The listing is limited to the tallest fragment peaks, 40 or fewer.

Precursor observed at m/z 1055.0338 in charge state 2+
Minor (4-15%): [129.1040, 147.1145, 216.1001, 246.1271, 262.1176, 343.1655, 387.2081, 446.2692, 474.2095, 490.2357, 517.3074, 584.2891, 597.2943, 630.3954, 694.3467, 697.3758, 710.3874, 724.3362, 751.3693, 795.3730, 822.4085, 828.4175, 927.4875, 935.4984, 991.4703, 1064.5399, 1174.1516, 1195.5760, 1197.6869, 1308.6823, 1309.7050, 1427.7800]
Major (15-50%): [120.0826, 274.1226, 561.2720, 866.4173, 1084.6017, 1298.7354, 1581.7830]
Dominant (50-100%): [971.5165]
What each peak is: {"immonium F": 120.0826, "y1-H2O": 129.1040, "y1": 147.1145, "internal-NT": 216.1001, "y4": 446.2692, "y5": 517.3074, "internal-PEDIAA": 597.2943, "y6": 630.3954, "y9": 971.5165, "y10": 1084.6017, "y11": 1197.6869, "y12": 1298.7354, "y13": 1427.7800}
Candidate: FNTGDFETLLPEDIAAIDK
Probability: 99%
Alternatives: nothing close
Mods: none; Chemical formula: C95H145N21O33; Calculated monoisotopic mass: 2108.0314 Da; Matched intensity: 45%; Bond coverage: 9 of 18; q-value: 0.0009; Precursor neutral mass: 2108.053 Da

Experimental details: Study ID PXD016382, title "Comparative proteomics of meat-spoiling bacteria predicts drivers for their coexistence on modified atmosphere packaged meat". Recorded for this sample: material: bacterial cells; medium: meat simulation medium; time: exponential growth phase. Proteins were proteolysed with trypsin. The peptide ions were fragmented by HCD; the mass spectrometer was Q Exactive HF-X.